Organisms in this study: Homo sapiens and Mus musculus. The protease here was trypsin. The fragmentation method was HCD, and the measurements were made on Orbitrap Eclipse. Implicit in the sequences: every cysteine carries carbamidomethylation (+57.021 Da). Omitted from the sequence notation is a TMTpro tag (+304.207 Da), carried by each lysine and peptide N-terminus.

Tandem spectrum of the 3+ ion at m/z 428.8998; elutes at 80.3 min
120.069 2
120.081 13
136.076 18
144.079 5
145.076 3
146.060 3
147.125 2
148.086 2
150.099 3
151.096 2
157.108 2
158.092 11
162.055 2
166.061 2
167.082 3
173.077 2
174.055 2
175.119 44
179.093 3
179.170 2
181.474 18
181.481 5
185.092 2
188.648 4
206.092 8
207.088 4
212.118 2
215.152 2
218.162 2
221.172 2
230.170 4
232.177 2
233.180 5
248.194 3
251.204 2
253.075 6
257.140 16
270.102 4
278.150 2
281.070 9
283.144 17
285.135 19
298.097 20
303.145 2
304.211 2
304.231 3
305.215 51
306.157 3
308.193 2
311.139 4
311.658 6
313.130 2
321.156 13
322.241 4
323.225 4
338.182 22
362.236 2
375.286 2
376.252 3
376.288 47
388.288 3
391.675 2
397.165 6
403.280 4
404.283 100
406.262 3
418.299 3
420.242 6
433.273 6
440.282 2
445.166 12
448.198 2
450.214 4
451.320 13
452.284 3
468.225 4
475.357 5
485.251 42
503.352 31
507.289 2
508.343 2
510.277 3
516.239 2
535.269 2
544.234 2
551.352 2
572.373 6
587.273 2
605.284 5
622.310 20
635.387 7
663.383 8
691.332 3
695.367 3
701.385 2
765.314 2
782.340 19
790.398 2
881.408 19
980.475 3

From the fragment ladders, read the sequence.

The neutral mass is 1283.678 Da for the 3+ precursor at m/z 428.8998.

We read the y series from the C-terminus, starting from water plus a proton (19.018):
y1 175.119: +156.101 = R
y2 338.182: +163.063 = Y
y3 485.251: +147.069 = F
y4 622.310: +137.059 = H
y5 782.340: +160.030 = C(+57.02)
y6 881.408: +99.068 = V
Between the last y ion and the whole peptide (MH+): 403.28 = V with the terminal +304.21

The b series goes from the N-terminus, and its starting value is a proton (1.007):
b1 404.283: +403.276 = V with the terminal +304.21
b2 503.352: +99.069 = V
b3 663.383: +160.031 = C(+57.02)

The peptide comes out as VVCHFYR, calculated mass 1283.677 Da.

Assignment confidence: very high, 99%
Assigned peaks:
- imm(F), 120.081
- imm(Y), 136.076
- y1-H2O, 157.108
- y1-NH3, 158.092
- y1, 175.119
- internal-HF-CO, 257.140
- internal-CH-CO, 270.102
- internal-FY-CO, 283.144
- internal-HF, 285.135
- internal-CH, 298.097
- y4-NH3^2+, 303.145
- tag ion, 305.215
- internal-FY, 311.139
- y4^2+, 311.658
- y2-NH3, 321.156
- y2, 338.182
- a1, 376.288
- y5^2+, 391.675
- internal-VCH, 397.165
- b1, 404.283
- internal-CHF, 445.166
- internal-HFY, 448.198
- y3-NH3, 468.225
- a2, 475.357
- y3, 485.251
- b2, 503.352
- internal-VCHF, 544.234
- y4-NH3, 605.284
- y4, 622.310
- a3, 635.387
- b3, 663.383
- y5-NH3, 765.314
- y5, 782.340
- y6, 881.408